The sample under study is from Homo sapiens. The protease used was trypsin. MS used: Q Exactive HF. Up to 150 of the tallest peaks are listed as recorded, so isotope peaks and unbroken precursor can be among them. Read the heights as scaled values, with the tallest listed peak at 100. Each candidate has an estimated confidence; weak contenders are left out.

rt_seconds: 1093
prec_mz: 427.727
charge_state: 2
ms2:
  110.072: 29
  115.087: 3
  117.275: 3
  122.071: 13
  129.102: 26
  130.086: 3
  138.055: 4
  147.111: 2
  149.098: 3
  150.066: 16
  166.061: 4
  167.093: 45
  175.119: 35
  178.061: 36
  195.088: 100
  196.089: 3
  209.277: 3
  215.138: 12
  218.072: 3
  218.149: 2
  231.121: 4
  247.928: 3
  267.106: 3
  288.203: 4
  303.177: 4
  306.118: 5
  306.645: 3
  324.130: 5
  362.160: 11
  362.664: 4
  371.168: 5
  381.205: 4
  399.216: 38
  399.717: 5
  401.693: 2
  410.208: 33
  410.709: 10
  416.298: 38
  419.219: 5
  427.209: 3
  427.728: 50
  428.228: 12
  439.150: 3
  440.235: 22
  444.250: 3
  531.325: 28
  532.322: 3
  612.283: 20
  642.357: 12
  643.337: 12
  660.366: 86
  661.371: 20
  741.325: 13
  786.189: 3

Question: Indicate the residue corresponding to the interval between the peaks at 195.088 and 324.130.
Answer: Gap of 129.042 observed, consistent with residue mass 129.043 for glutamate (E).

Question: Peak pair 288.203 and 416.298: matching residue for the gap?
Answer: The spacing of 128.095 matches lysine (K), whose residue mass is 128.095.

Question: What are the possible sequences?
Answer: {"GHEDKIR": 0.99}

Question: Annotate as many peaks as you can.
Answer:
175.119	y_1
288.203	y_2
416.298	y_3
531.325	y_4
660.366	y_5
399.216	y_6++
195.088	b_2
324.130	b_3
642.357	y_5-H2O
643.337	y_5-NH3
306.118	b_3-H2O
167.093	a_2
419.219	parent-NH3++
427.728	parent++
267.106	int HE
110.072	imm H
196.089	b_2 iso1
399.717	y_6++ iso1
428.228	parent++ iso1
661.371	y_5 iso1